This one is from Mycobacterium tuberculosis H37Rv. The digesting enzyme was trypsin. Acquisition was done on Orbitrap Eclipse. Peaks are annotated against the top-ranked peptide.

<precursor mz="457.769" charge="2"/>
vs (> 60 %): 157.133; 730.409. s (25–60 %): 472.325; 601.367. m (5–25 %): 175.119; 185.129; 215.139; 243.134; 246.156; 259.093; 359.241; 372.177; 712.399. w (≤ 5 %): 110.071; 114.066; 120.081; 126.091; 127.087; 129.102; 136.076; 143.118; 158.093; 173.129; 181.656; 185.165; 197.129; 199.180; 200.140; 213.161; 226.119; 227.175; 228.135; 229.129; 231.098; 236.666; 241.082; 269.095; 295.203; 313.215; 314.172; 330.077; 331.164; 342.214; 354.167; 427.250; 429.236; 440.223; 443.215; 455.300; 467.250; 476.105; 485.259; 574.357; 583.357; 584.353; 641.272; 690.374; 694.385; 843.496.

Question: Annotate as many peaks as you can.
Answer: 601.367 is y(5), 472.325 is y(4), 359.241 is y(3), 175.119 is y(1), 243.134 is b(2), 215.139 is a(2), 583.357 is y(5)-H2O, 342.214 is y(3)-NH3, 314.172 is b(3), 158.093 is y(1)-NH3, 443.215 is b(4), 455.300 is y(4)-NH3, 236.666 is y(4)(2+)

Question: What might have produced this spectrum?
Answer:
  EIAELAIR (highly likely, 95%)